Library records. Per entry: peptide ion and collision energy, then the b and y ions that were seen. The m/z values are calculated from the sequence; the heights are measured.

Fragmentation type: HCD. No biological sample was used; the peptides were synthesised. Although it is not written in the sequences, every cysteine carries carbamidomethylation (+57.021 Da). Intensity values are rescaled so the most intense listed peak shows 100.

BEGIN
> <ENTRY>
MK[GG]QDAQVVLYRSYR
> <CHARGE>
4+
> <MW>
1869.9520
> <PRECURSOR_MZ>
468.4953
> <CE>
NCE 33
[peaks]
(528.30;100) y8(2+); (478.77;84) y7(2+); (592.33;56) y9(2+); (429.24;32) y6(2+); (688.31;12) b5
(617.27;11) b4; (627.85;11) y10(2+); (372.69;10) y5(2+); (685.36;9) y11(2+); (175.12;8) y1
(816.37;8) b6; (374.19;7) b2; (344.66;5) b5(2+); (425.21;5) y3; (502.24;5) b3
(749.39;5) y12(2+); (564.30;4) b9(2+); (309.14;3) b4(2+); (338.18;2) y2; (581.32;2) y4
(744.38;2) y5
END

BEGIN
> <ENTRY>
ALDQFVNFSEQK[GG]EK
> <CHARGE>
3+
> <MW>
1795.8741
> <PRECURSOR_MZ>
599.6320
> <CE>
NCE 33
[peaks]
(862.43;100) y6; (185.13;92) b2; (518.29;65) y3; (1123.54;53) y8; (1009.49;49) y7
(775.39;44) y5; (863.43;44) y13(2+); (646.35;38) y4; (300.16;31) b3; (147.11;29) y1
(575.28;25) b5; (1222.61;19) y9; (428.21;18) b4; (562.27;16) y8(2+); (505.25;14) y7(2+)
(788.39;14) b7; (749.37;12) y11(2+); (674.35;11) b6; (1369.67;8) y10; (806.88;7) y12(2+)
END

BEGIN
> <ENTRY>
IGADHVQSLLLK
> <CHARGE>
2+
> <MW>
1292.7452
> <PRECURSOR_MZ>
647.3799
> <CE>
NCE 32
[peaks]
(147.11;100) y1; (260.20;74) y2; (921.48;72) b9; (1034.56;70) b10; (590.84;52) y11(2+)
(242.15;43) b3; (808.39;39) b8; (593.30;27) b6; (469.30;23) y8(2+); (171.11;21) b2
(373.28;21) y3; (800.52;21) y7; (494.24;19) b5; (701.46;19) y6; (721.36;19) b7
(1147.65;19) b11; (526.81;18) y9(2+); (461.24;14) b9(2+); (937.58;11) y8; (517.79;9) b10(2+)
(404.70;8) b8(2+); (573.40;8) y5; (357.18;5) b4
END

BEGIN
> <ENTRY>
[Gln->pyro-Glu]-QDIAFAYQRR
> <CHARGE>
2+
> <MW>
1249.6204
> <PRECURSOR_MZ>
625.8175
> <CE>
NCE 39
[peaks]
(340.15;100) b3; (512.79;90) y8(2+); (411.19;84) b4; (175.12;73) y1; (456.25;25) y7(2+)
(420.73;22) y6(2+); (558.26;18) b5; (693.38;15) y5; (347.19;12) y5(2+); (840.45;10) y6
(622.34;9) y4; (911.48;8) y7; (227.07;6) b2; (629.29;6) b6; (1076.52;5) b9
(331.22;4) y2; (459.28;4) y3
END

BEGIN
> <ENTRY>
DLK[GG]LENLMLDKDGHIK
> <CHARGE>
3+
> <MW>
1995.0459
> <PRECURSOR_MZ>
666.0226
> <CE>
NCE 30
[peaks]
(763.41;100) y13(2+); (884.47;59) y14(2+); (706.86;41) y12(2+); (471.26;39) b3; (812.43;27) y7
(925.51;25) y8; (147.11;16) y1; (642.34;15) y11(2+); (1056.55;14) y9; (229.12;13) b2
(697.40;11) y6; (349.20;10) y6(2+); (454.28;10) y4; (569.30;10) y5; (584.34;10) b4
(528.78;9) y9(2+); (260.20;8) y2; (463.26;7) y8(2+); (940.51;6) b7; (868.94;5) b14(2+)
(585.32;4) y10(2+); (1169.63;4) y10; (1071.55;3) b8; (1283.68;3) y11
END

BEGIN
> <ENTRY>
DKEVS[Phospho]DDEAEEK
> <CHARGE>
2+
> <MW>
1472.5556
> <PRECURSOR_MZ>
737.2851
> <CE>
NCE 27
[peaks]
(679.77;100) y11(2+); (276.16;55) y2; (244.13;49) b2; (373.17;45) b3; (472.24;43) b4
(1002.33;40) y8; (1230.44;27) y10; (476.24;24) y4; (147.11;21) y1; (720.30;20) y6
(835.33;19) y7
END

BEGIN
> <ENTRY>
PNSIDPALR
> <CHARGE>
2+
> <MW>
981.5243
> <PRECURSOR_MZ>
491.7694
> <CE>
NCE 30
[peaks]
(456.29;100) y4; (771.44;45) y7; (885.48;42) y8; (212.10;28) b2; (571.32;27) y5
(299.14;14) b3; (684.40;11) y6; (175.12;10) y1; (527.25;10) b5
END

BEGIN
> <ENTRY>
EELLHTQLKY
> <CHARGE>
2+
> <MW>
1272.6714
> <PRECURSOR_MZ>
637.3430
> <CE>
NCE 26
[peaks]
(964.51;100) b8; (789.43;60) y6; (310.18;48) y2; (259.09;36) b2; (652.37;33) y5
(372.18;32) b3; (851.43;32) b7; (902.51;32) y7; (508.30;31) y8(2+); (546.81;30) b9(2+)
(1015.59;21) y8; (622.32;18) b5; (182.08;14) y1; (572.82;14) y9(2+); (423.26;11) y3
(451.76;9) y7(2+); (723.37;9) b6; (395.22;8) y6(2+); (485.26;7) b4; (551.32;7) y4
(426.22;4) b7(2+); (1092.60;4) b9; (482.76;3) b8(2+)
END

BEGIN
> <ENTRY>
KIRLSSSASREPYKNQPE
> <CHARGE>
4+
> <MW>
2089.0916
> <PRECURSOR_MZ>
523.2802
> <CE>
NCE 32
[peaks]
(245.11;100) y2; (738.40;25) b13(2+); (573.32;16) b15(3+); (654.67;16) y17(3+); (859.47;8) b15(2+)
(148.06;7) y1; (535.30;7) b14(3+); (802.45;7) b14(2+); (616.98;6) y16(3+); (648.35;6) b17(3+)
(608.34;5) b11(2+); (616.00;5) b16(3+); (703.34;5) y12(2+); (438.25;4) b12(3+); (492.60;4) b13(3+)
(615.31;4) y5; (659.82;4) y11(2+); (242.19;3) b2; (405.90;3) b11(3+); (656.87;3) b12(2+)
(373.17;2) y3; (624.30;2) y10(2+); (299.71;1) b5(2+); (543.82;1) b10(2+)
END

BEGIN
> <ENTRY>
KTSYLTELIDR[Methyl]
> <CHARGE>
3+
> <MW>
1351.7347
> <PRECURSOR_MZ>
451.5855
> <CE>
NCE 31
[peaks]
(417.25;100) y3; (530.33;84) y4; (189.13;44) y1; (304.16;44) y2; (659.37;44) y5
(480.25;31) b4; (593.33;24) b5; (823.42;22) b7; (760.42;21) y6; (694.38;8) b6
(209.13;5) y3(2+); (265.67;4) y4(2+); (936.50;4) b8; (230.15;3) b2; (317.18;3) b3
(347.69;2) b6(2+)
END